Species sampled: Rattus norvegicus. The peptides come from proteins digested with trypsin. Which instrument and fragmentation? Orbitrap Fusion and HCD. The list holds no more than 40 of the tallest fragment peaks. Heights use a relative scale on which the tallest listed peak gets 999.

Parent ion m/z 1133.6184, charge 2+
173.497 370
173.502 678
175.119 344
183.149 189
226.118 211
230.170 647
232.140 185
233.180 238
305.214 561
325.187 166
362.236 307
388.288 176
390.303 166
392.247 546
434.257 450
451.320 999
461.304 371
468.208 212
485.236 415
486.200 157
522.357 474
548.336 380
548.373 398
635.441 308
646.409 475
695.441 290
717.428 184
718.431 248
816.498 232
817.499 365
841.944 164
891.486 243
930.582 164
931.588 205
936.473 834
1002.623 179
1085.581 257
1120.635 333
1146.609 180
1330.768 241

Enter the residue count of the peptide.
Residues: 15.

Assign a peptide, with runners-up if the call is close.
[TMTpro]-GVSWSDPLPEC[Carbamidomethyl]VIAK[TMTpro] (high, 99%)

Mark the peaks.
451.320 (y1); 936.473 (b6); 305.214 (intact tag); 522.357 (y2); 548.336 (b3); 461.304 (b2); 1120.635 (y7); 635.441 (y3); 362.236 (b1); 1330.768 (y9); 1146.609 (b8); 486.200 (int(WSDP))

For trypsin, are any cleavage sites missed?
None were missed.